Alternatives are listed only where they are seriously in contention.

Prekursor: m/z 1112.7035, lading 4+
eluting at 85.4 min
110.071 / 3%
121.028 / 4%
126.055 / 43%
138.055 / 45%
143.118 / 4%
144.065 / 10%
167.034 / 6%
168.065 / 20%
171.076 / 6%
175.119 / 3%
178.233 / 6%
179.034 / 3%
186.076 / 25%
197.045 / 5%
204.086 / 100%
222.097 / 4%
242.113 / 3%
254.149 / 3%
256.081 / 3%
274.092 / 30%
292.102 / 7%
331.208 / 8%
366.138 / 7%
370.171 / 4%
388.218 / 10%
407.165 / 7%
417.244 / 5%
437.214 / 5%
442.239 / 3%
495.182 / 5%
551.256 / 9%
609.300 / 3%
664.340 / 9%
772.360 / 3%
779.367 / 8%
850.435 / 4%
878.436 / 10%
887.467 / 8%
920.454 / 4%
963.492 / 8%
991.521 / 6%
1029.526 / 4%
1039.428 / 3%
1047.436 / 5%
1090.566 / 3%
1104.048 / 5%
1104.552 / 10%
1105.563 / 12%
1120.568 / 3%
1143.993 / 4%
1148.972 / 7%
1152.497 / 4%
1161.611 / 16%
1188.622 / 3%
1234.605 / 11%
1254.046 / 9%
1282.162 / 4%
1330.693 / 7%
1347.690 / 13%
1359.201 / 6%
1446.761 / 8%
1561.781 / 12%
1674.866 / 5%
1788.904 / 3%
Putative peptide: LPHDC(cam)FQNATNSFYYDVGR, glycosylated (about 2143 Da of glycan, composition uncertain), taking the precursor as the M+1 isotope peak - 0.90
Measured neutral mass: 4446.785 Da
Annotated peaks:
imm. H 110.07
HexNAc fragment oxonium 138.06
HexNAc fragment oxonium 144.07
HexNAc-2H2O oxonium 168.07
y1 175.12
HexNAc-H2O oxonium 186.08
HexNAc oxonium 204.09
y3 331.21
HexHexNAc oxonium 366.14
y5 609.30
y6 772.36
y17²⁺ 1047.44
Y0²⁺ 1152.50
Y1²⁺ 1254.05

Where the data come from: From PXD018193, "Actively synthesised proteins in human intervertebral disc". Sample: Homo sapiens. Sample conditions: material: annulus fibrosus; treatment: ex vivo explant culture with heavy arginine and lysine in hypoxia (1% oxygen); time: 7 days; medium: arginine- and lysine-free alpha-MEM with 10% dialysed FBS, Arg6 and Lys4. Digestion: trypsin. Recorded with HCD fragmentation (instrument: Orbitrap Fusion Lumos).